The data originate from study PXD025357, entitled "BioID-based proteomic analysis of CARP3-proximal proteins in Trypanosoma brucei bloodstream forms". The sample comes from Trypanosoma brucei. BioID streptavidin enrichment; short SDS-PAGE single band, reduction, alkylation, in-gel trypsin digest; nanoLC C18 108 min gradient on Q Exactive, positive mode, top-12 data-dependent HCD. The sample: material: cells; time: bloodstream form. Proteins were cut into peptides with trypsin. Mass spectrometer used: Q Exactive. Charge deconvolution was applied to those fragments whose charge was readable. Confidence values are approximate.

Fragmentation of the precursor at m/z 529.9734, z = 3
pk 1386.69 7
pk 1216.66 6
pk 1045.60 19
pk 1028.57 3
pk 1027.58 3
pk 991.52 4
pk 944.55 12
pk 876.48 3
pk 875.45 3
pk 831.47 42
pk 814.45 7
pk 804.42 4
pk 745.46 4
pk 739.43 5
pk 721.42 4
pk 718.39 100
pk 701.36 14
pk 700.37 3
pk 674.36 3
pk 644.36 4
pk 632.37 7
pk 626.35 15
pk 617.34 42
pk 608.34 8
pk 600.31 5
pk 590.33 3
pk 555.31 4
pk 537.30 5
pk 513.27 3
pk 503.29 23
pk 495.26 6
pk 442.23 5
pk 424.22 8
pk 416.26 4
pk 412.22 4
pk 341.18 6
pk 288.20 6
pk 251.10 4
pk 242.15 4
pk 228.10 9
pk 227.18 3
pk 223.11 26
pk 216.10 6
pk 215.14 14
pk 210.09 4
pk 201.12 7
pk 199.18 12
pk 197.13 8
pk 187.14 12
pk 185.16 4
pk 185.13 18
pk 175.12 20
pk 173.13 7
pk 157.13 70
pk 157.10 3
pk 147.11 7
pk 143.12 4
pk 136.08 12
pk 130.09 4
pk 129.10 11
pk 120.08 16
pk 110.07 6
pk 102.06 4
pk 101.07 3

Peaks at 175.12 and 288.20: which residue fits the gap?
Measured gap 113.08 versus residue mass 113.08: a match to leucine or isoleucine (L/I).

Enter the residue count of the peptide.
Residues: 15.

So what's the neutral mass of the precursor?
Taking the proton mass 1.00728 off the m/z and then multiplying by 3 gives 1586.898 Da.

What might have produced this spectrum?
AIGSTITLITNSQIR (very strong)

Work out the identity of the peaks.
175.12 y1, 288.20 y2, 416.26 y3, 503.29 y4, 617.34 y5, 718.39 y6, 831.47 y7, 944.55 y8, 1045.60 y9, 185.13 b2, 242.15 b3, 644.36 b7, 600.31 y5-17, 700.37 y6-18, 701.36 y6-17, 814.45 y7-17, 1028.57 y9-17, 412.22 b5-18, 739.43 b8-18, 157.13 a2, 187.14 internal-TI-28, 197.13 internal-TI-18, 199.18 internal-LI-28, 215.14 internal-TI, 216.10 internal-TN, 227.18 internal-LI, 101.07 immonium Q

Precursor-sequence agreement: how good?
Computed m/z 529.9737, giving -0.5 ppm error.

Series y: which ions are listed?
y1, y2, y3, y4, y5, y6, y7, y8 and y9.

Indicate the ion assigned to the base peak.
The peak at m/z 718.39 is assigned to y6, which represents the last 6 residues (TNSQIR), charge 1+.

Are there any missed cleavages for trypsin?
No site was missed.